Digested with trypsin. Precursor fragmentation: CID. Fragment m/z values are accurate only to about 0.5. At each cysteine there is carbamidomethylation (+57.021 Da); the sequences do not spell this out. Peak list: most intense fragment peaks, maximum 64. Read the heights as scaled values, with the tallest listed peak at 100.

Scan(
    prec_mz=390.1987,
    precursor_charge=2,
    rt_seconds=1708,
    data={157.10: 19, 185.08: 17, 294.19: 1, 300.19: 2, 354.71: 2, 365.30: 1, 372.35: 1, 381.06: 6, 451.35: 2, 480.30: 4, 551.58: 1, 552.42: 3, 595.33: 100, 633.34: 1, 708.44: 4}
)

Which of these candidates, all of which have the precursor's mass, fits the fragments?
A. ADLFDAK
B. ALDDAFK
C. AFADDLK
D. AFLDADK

ALDDAFK (B).

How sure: 0.99
Matched peaks: 157.10 [a2] | 185.08 [b2] | 294.19 [y2] | 300.19 [b3] | 354.71 [y6++] | 365.30 [y3] | 480.30 [y4] | 595.33 [y5] | 633.34 [b6] | 708.44 [y6]